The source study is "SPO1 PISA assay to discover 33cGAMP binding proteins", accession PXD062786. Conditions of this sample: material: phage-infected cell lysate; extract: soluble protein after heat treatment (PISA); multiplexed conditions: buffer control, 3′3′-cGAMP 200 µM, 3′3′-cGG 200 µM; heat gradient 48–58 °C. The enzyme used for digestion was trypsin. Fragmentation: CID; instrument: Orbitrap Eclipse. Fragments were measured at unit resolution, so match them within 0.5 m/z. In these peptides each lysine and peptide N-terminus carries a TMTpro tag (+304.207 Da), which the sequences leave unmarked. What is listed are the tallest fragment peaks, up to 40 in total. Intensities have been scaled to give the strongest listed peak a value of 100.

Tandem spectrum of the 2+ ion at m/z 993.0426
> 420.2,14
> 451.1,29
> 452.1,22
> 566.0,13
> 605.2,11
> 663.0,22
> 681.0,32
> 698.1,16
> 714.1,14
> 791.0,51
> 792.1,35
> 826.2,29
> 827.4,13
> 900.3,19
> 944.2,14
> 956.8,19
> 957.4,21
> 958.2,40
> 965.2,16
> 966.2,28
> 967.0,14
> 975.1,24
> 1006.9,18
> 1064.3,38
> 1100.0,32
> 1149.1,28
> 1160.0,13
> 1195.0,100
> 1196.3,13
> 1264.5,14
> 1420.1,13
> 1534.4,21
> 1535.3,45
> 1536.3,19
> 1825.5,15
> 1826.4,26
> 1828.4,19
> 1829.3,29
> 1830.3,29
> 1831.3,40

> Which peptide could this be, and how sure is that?
DANGEPTGLLFDK, firm

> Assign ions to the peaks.
420.2 b1
451.1 y1
566.0 y2
605.2 b3
791.0 b5
826.2 y4
827.4 y4 M+1
1534.4 b12

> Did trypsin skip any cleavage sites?
No.

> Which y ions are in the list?
y1, y2 and y4.

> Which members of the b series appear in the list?
b1, b3, b5 and b12.

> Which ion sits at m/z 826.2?
m/z: 826.2 | Ion: y4 | Description: the last 4 residues (LFDK), charge 1+